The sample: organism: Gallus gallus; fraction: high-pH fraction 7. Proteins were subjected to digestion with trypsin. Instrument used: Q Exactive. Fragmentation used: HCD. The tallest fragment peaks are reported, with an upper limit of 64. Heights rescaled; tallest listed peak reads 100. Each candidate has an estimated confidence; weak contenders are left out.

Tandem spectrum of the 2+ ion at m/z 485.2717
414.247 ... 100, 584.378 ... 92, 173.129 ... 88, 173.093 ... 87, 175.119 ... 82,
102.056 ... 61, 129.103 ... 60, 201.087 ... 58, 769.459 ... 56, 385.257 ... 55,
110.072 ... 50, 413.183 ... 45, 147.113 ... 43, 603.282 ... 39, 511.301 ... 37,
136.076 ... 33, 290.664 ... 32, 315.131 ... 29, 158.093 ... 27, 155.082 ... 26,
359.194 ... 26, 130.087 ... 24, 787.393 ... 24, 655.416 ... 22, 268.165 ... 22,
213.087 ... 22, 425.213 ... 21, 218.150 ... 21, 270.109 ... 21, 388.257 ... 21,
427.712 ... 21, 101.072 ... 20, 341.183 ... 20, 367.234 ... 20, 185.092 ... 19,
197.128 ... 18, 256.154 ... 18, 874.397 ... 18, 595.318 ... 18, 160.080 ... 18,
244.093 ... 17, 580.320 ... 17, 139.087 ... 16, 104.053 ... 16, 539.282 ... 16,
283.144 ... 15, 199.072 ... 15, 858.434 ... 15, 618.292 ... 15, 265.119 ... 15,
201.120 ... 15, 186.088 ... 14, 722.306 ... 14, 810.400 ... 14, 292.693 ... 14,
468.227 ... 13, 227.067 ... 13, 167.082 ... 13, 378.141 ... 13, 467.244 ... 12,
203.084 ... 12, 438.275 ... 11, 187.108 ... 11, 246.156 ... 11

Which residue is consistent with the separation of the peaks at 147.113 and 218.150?
Spacing 71.037 -> alanine (A), residue mass 71.037.

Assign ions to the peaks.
{"y1+ +K": 147.113, "y2+ +A": 218.150, "y4+ +AV": 388.257, "y6+ +PV": 584.378, "y6++": 292.693, "y7+ +A": 655.416, "y8+ +N": 769.459, "b2+ +AE": 201.087, "b3+ +N": 315.131, "y1-H2O+": 129.103, "y1-NH3+": 130.087, "a2+": 173.093, "int. APV": 268.165, "int. PVAV": 367.234, "int. PVAVA": 438.275, "E immonium": 102.056}

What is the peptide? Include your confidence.
AENAPVAVAK [almost certain]

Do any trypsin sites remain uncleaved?
No.